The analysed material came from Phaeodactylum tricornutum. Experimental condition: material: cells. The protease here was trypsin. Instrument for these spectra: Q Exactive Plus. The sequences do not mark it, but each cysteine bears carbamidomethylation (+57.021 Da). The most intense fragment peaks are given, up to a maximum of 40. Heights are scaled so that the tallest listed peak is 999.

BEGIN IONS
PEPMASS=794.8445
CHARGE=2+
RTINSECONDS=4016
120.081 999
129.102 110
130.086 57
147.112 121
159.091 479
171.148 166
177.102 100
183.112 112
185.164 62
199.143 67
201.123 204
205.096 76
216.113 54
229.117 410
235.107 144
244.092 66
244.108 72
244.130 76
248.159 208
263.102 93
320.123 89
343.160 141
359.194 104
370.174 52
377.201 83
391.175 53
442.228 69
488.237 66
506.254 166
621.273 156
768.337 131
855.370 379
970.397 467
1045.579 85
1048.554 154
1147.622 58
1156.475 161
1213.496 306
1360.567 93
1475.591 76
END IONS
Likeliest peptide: IDFGWDSFDEETK
Confidence: confident
Other candidates: none close
PTMs: none | Elemental formula: C72H97N15O26 | Calculated monoisotopic mass: 1587.6729 Da | Mass error: +1.0 ppm | Cleavages seen: 11 of 12 | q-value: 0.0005 | Measured neutral mass: 1587.674 Da | Cleavage: one end was not made by the enzyme | Order not shown by the fragments: D9-E10
Assigned peaks: 120.081 -> imm F; 159.091 -> imm W; 970.397 -> y8; 229.117 -> b2; 855.370 -> y7; 1213.496 -> y10; 248.159 -> y2; 201.123 -> a2; 1156.475 -> y9; 621.273 -> y5; 235.107 -> int(SF); 768.337 -> y6; 147.112 -> y1; 129.102 -> y1-H2O; 359.194 -> y3-H2O; 177.102 -> int(FG-CO); 1360.567 -> y11; 263.102 -> int(DF); 320.123 -> int(DFG); 377.201 -> y3; 1475.591 -> y12; 205.096 -> int(FG); 244.108 -> int(GW); 488.237 -> y4-H2O; 130.086 -> y1-NH3; 216.113 -> int(GW-CO); 391.175 -> int(FGW)